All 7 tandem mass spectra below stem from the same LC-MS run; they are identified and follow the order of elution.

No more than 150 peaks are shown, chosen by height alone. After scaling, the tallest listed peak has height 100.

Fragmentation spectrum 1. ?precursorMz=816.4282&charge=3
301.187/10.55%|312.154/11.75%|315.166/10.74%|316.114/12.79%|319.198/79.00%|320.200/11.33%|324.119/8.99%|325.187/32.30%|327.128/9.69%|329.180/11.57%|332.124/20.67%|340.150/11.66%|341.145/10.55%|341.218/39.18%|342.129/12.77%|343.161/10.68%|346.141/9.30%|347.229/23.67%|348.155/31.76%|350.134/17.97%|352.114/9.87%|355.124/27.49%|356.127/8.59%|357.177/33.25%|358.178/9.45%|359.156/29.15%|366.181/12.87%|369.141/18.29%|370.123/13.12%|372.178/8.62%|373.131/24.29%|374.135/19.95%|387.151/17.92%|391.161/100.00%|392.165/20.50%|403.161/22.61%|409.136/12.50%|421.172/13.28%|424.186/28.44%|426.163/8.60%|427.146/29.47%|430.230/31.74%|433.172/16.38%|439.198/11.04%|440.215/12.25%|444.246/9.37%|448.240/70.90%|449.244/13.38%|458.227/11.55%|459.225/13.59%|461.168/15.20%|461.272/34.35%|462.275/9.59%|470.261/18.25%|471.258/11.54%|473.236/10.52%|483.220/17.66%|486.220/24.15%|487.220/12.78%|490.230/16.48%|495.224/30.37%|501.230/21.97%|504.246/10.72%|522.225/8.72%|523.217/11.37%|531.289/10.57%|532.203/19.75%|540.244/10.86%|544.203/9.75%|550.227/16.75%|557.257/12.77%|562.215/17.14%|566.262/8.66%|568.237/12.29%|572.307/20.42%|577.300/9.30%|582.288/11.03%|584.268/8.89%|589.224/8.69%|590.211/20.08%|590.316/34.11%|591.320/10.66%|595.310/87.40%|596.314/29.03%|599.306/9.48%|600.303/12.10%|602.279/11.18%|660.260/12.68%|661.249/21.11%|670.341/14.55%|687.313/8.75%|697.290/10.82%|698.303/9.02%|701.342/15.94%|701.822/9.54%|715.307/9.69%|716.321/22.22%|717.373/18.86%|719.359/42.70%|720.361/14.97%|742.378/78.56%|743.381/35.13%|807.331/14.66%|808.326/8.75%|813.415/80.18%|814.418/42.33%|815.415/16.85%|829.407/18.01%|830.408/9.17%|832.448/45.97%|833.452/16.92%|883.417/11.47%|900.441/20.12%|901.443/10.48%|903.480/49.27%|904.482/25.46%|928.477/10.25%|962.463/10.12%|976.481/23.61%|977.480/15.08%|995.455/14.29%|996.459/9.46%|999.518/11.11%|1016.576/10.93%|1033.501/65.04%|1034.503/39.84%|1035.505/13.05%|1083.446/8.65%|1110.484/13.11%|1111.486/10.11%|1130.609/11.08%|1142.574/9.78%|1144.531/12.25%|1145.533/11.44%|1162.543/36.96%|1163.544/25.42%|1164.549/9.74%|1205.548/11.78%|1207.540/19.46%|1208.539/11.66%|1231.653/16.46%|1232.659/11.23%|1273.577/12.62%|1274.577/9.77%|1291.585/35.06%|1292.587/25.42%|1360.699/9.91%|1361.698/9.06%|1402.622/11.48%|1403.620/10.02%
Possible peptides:
  LINEFVGGEKETNLALEENISK [very high]
PTMs: none
Mass error: +1.5 ppm
Residues whose order the peaks leave open: L1-N3, F5-K10, I20-K22
Fragment assignments:
mz,ion
347.23,y3
461.27,y4
590.32,y5
719.36,y6
832.45,y7
903.48,y8
1016.58,y9
1130.61,y10
1231.65,y11
1360.70,y12
341.22,b3
470.26,b4
444.25,y4-NH3
572.31,y5-H2O
701.34,y6-H2O
600.30,b5-NH3
813.42,b8-NH3
1142.57,b21-NH3^2
315.17,int GEK
343.16,int VGGE
357.18,int INE
372.18,int LEE
391.16,int NEF
458.23,int ETNL
473.24,int KETN
486.22,int LEEN
490.23,int NEFV
504.25,int INEF
358.18,int INE 13C
392.17,int NEF 13C
462.28,y4 13C
487.22,int LEEN 13C
591.32,y5 13C
720.36,y6 13C
814.42,b8-NH3 13C
815.42,b8-NH3 13C2
833.45,y7 13C
904.48,y8 13C
1232.66,y11 13C
1361.70,y12 13C

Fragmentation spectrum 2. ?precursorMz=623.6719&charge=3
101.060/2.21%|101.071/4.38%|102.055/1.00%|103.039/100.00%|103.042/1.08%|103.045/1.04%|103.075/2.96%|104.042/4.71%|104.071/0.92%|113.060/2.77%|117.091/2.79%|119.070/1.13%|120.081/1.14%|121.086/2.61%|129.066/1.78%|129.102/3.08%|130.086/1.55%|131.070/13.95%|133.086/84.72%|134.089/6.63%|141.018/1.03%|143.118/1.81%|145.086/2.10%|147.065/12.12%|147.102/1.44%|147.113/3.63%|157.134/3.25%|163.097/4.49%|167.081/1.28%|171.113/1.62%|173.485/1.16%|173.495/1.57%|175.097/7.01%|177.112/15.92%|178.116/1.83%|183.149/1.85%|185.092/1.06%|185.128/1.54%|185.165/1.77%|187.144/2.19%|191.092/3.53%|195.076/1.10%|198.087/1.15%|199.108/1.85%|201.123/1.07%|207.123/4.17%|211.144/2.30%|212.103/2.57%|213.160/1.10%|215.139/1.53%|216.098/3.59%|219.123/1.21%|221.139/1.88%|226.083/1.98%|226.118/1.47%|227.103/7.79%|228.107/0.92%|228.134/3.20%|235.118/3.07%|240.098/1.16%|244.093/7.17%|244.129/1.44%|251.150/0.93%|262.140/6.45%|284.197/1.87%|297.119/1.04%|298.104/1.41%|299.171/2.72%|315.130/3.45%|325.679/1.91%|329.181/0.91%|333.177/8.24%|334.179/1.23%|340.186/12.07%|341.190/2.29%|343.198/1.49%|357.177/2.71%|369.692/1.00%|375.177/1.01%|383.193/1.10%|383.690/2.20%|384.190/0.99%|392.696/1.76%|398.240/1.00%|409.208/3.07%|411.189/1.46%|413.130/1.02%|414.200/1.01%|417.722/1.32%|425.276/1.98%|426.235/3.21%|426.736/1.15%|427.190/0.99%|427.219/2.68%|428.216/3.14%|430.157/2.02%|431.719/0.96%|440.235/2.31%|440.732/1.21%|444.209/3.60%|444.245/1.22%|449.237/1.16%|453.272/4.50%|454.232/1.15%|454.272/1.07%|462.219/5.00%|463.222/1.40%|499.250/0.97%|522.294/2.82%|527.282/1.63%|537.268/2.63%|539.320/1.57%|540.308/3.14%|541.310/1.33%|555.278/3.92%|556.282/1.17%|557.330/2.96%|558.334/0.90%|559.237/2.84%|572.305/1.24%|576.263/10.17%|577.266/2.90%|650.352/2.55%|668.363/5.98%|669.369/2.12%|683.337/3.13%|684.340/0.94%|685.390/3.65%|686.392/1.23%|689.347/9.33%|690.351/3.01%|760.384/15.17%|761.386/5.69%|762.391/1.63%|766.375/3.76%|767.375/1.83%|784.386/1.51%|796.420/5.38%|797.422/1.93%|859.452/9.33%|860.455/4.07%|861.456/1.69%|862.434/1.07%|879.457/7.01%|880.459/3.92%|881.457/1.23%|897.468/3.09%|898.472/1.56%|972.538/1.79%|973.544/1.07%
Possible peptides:
  IPELSQQTLVALNEADK [very high]
PTMs: none
Mass error: +2.5 ppm
Residues whose order the peaks leave open: I1-P2
Fragment assignments:
mz,ion
147.11,y1
262.14,y2
333.18,y3
462.22,y4
576.26,y5
689.35,y6
760.38,y7
859.45,y8
972.54,y9
211.14,b2
340.19,b3
453.27,b4
540.31,b5
668.36,b6
796.42,b7
897.47,b8
129.10,y1-H2O
130.09,y1-NH3
244.13,y2-H2O
444.21,y4-H2O
559.24,y5-NH3
522.29,b5-H2O
650.35,b6-H2O
879.46,b8-H2O
183.15,a2
425.28,a4
284.20,int LVA
297.12,int NEA-H2O
299.17,int ALN
315.13,int NEA
329.18,int LSQ
343.20,int QTL
357.18,int LNE
398.24,int VALN
427.22,int PELS
428.22,int ALNE
430.16,int NEAD
555.28,int PELSQ
683.34,int PELSQQ
101.07,immonium Q
102.06,immonium E
334.18,y3 13C
341.19,b3 13C
454.27,b4 13C
463.22,y4 13C
541.31,b5 13C
556.28,int PELSQ 13C
577.27,y5 13C
669.37,b6 13C
684.34,int PELSQQ 13C
690.35,y6 13C
761.39,y7 13C
762.39,y7 13C2
797.42,b7 13C
860.46,y8 13C
861.46,y8 13C2
880.46,b8-H2O 13C
881.46,b8-H2O 13C2
898.47,b8 13C
973.54,y9 13C

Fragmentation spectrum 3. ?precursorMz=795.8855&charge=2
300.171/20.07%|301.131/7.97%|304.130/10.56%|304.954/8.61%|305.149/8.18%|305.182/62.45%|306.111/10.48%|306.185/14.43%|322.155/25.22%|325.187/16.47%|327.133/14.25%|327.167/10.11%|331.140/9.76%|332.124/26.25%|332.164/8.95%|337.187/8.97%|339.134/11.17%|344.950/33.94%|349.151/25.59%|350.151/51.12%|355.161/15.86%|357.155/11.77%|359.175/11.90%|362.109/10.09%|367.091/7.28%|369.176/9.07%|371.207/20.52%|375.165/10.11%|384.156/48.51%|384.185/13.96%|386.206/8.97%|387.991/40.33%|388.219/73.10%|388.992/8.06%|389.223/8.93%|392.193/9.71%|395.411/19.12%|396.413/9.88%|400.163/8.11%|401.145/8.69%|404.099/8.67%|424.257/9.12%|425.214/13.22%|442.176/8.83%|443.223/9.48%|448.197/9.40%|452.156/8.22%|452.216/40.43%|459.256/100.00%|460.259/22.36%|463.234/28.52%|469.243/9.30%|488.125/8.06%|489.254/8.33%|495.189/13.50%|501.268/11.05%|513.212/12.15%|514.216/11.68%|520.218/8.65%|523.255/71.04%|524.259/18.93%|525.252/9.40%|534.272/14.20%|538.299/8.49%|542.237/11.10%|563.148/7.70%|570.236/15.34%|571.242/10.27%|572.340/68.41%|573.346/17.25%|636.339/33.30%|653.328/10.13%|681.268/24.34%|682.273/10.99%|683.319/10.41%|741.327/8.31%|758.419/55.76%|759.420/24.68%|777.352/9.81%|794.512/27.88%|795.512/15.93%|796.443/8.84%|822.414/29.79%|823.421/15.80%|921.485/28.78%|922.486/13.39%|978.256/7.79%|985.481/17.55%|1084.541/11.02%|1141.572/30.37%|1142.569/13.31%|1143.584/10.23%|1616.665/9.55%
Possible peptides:
  SVAQGYYWLAM(ox)SAK [very high]
PTMs: oxidation on M11
Mass error: +1.0 ppm
Residues whose order the peaks leave open: S1-Q4, S12-K14
Fragment assignments:
mz,ion
305.18,y3
452.22,y4
523.26,y5
636.34,y6
822.41,y7
985.48,y8
386.21,b4
443.22,b5
388.22,y4-CH4SO
459.26,y5-CH4SO
572.34,y6-CH4SO
758.42,y7-CH4SO
921.49,y8-CH4SO
1084.54,y9-CH4SO
1141.57,y10-CH4SO
369.18,b4-NH3
425.21,b5-H2O
306.19,y3 13C
389.22,y4-CH4SO 13C
460.26,y5-CH4SO 13C
524.26,y5 13C
573.35,y6-CH4SO 13C
759.42,y7-CH4SO 13C
823.42,y7 13C
922.49,y8-CH4SO 13C
1142.57,y10-CH4SO 13C

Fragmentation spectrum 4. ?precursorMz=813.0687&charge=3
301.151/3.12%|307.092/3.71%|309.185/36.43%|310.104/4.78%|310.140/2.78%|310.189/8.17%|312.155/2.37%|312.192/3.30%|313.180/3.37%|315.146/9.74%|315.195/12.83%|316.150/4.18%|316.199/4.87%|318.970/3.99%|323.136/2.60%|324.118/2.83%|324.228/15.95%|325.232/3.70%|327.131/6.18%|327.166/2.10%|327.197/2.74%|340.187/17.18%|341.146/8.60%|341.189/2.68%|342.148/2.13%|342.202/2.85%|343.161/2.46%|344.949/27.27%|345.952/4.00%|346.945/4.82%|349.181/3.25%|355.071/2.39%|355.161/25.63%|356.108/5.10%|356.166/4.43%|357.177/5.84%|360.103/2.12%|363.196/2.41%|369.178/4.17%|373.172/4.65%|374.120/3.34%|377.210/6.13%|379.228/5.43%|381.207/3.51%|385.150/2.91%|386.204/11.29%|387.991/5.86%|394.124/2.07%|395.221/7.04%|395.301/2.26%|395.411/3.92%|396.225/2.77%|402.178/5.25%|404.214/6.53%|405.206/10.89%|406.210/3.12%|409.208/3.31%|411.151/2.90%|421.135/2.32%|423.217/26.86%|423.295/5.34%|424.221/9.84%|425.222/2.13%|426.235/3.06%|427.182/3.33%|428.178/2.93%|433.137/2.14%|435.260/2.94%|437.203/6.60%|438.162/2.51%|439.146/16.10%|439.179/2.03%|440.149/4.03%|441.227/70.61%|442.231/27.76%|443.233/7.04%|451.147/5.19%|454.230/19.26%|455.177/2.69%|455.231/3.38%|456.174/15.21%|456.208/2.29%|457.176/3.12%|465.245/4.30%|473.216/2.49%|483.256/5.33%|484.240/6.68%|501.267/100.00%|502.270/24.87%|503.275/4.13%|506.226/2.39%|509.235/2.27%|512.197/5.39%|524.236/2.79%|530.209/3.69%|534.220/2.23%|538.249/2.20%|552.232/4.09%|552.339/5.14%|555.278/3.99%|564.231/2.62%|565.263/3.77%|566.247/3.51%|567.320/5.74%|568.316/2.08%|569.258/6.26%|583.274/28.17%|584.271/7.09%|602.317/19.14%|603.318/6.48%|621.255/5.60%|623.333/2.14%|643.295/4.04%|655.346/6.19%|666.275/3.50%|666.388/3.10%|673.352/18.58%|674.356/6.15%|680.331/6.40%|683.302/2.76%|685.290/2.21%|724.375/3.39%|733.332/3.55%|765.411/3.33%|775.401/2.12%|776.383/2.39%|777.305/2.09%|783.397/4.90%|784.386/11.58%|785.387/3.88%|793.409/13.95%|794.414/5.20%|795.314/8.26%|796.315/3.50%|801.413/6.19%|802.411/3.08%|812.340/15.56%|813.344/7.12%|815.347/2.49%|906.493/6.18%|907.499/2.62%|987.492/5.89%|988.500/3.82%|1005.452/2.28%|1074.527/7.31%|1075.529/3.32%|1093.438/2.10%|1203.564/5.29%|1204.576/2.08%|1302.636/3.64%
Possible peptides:
  DNPEINEPILVESWQATPEQK [very high]
PTMs: none
Mass error: +1.4 ppm
Residues whose order the peaks leave open: D1-P3, E7-L10, E19-K21
Fragment assignments:
mz,ion
404.21,y3
501.27,y4
602.32,y5
673.35,y6
801.41,y7
987.49,y8
1074.53,y9
1203.56,y10
1302.64,y11
327.13,b3
456.17,b4
569.26,b5
683.30,b6
386.20,y3-H2O
483.26,y4-H2O
484.24,y4-NH3
655.35,y6-H2O
783.40,y7-H2O
784.39,y7-NH3
310.10,b3-NH3
438.16,b4-H2O
439.15,b4-NH3
552.23,b5-NH3
666.28,b6-NH3
795.31,b7-NH3
1005.45,b9-NH3
428.18,a4
301.15,int QAT
316.15,int VES
323.14,int NPE-H2O
324.23,int PIL
340.19,int PEI
341.15,int NPE
342.20,int LVE
355.16,int PEQ
357.18,int EIN
402.18,int SWQ
423.30,int PILV
454.23,int NPEI
456.21,int TPEQ
473.22,int SWQA
552.34,int PILVE
583.27,int PEINE
680.33,int PEINEP
325.23,int PIL 13C
341.19,int PEI 13C
342.15,int NPE 13C
356.17,int PEQ 13C
440.15,b4-NH3 13C
455.23,int NPEI 13C
457.18,b4 13C
502.27,y4 13C
503.28,y4 13C2
603.32,y5 13C
674.36,y6 13C
785.39,y7-NH3 13C
796.32,b7-NH3 13C
802.41,y7 13C
988.50,y8 13C
1075.53,y9 13C
1204.58,y10 13C

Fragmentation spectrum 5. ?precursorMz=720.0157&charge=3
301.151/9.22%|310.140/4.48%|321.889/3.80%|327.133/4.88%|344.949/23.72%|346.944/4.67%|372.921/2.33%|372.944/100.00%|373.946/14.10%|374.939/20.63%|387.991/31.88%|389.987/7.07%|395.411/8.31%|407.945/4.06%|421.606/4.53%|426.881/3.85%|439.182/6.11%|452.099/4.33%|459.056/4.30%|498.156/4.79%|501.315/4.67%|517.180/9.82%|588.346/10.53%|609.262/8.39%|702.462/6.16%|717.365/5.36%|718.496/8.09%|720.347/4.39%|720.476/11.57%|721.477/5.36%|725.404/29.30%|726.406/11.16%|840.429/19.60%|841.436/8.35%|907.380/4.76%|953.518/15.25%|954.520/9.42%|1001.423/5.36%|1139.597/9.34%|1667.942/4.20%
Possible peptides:
  QPTEGNFSSAWIDHSTRPK [high]
PTMs: none
Mass error: +0.6 ppm
Residues whose order the peaks leave open: Q1-A10, T16-K19
Fragment assignments:
mz,ion
501.32,y4
588.35,y5
725.40,y6
840.43,y7
953.52,y8
1139.60,y9
310.14,b3-NH3
439.18,b4-NH3
609.26,b6-H2O
1001.42,b10-H2O
726.41,y6 13C
841.44,y7 13C
954.52,y8 13C

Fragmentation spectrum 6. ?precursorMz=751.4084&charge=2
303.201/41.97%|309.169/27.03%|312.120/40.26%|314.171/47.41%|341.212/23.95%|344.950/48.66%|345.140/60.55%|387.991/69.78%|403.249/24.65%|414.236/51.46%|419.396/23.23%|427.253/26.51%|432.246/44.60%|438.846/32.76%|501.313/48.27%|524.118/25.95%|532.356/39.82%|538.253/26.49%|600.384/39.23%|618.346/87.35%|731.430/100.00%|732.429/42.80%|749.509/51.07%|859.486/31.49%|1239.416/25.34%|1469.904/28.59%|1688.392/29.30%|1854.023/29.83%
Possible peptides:
  SQEAELIISVEGVK [high]
PTMs: none
Mass error: -0.9 ppm
Residues whose order the peaks leave open: S1-E3, A4-I7, S9-V10, G12-K14
Fragment assignments:
mz,ion
303.20,y3
432.25,y4
618.35,y6
731.43,y7
345.14,b3
414.24,y4-H2O
314.17,int AEL
427.25,int AELI
732.43,y7 13C

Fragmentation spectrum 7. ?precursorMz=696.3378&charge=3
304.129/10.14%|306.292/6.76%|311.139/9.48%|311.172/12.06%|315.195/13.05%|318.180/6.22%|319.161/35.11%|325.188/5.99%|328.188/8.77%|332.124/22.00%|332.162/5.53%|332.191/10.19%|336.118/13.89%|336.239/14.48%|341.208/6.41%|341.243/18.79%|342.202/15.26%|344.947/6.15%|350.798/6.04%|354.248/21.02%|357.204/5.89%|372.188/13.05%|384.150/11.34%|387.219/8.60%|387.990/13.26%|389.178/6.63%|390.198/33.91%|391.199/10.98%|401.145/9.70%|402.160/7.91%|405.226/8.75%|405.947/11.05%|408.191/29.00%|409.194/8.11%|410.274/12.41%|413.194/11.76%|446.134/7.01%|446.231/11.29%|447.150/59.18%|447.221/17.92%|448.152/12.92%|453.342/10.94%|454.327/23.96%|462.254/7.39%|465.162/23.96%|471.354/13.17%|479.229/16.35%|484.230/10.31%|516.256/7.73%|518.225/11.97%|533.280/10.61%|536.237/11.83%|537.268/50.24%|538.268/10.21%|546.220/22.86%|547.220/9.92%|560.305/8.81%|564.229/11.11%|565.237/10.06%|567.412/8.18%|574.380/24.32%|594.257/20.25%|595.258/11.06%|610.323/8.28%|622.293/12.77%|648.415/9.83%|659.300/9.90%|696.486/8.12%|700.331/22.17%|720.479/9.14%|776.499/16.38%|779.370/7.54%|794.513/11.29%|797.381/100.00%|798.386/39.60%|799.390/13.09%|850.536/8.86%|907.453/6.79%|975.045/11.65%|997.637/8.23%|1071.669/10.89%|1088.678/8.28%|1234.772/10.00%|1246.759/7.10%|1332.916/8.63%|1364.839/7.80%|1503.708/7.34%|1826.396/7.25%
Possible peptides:
  EGYDVILDANTVPYFADGK [high]
PTMs: none
Mass error: +1.0 ppm
Residues whose order the peaks leave open: E1-D4, I6-V12, D17-K19
Fragment assignments:
mz,ion
319.16,y3
390.20,y4
537.27,y5
700.33,y6
797.38,y7
465.16,b4
564.23,b5
372.19,y4-H2O
779.37,y7-H2O
332.12,b3-H2O
447.15,b4-H2O
546.22,b5-H2O
659.30,b6-H2O
536.24,a5
328.19,int DVI
336.12,int GYD
342.20,int ILD
402.16,int DANT
408.19,int PYF
479.23,int PYFA
594.26,int PYFAD
391.20,y4 13C
409.19,int PYF 13C
448.15,b4-H2O 13C
538.27,y5 13C
547.22,b5-H2O 13C
595.26,int PYFAD 13C
798.39,y7 13C
799.39,y7 13C2

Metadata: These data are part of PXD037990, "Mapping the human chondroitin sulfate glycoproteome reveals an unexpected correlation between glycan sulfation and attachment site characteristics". Glycoproteomic method development for site-specific sequencing of chondroitin sulfate chains on proteoglycan core proteins from human urine of healthy individuals. Enriched glycopeptides from one urine sample were partially (30 s) or exhaustively (3 h) depolymerized with chondroitinase ABC, and a second sample was treated with heparinase only to analyse intact chondroitin sulfate glycopeptides. Experimental condition: organism: Homo sapiens; material: urine; clinical group: healthy; extract: strong anion exchange enriched chondroitin sulfate glycopeptides. The enzyme used for digestion was trypsin. Instrument: Orbitrap Fusion, HCD.